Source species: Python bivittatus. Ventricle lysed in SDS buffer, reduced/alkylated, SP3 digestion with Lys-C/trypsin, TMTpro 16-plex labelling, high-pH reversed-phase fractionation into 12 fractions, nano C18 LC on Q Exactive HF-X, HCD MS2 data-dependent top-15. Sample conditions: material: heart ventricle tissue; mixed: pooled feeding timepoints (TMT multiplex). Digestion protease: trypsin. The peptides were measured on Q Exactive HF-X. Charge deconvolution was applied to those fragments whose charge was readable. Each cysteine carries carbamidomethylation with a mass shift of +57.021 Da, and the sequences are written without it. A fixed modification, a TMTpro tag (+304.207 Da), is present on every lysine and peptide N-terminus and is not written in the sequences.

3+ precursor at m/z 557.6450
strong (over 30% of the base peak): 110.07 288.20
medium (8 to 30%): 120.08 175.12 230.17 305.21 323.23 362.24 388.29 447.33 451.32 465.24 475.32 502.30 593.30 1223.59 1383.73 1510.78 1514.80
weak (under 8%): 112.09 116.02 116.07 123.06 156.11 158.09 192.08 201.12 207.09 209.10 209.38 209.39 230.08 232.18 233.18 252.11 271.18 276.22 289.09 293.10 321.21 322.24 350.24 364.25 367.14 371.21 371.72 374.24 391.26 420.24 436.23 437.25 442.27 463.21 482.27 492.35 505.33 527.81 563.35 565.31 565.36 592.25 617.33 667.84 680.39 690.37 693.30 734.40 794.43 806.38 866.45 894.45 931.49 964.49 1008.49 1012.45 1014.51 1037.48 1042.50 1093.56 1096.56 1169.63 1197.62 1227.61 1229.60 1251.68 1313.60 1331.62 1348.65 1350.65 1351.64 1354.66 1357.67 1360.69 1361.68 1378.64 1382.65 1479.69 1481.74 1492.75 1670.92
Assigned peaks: 175.12 [y(1) +R]; 288.20 [y(2) +I]; 502.30 [y(4) +VD]; 617.33 [y(5) +D]; 1251.68 [y(8) +SKD]; 420.24 [b(1) +D]; 527.81 [b(4)++ +SKD]; 1169.63 [b(5) +D]; 1383.73 [b(7) +VD]; 158.09 [y(1)-NH3]; 271.18 [y(2)-NH3]; 1670.92 [parent]; 112.09 [immonium R-NH3]; 305.21 [cleaved tag]
Potential peptides:
* DSKDDVDIR (0.98)
Modifications: only the fixed ones | Formula: C58[13C]14H121N15[15N]4O25 | Calculated mass: 1669.9132 Da | Residues the ladder does not order: S2-D4, V6-D7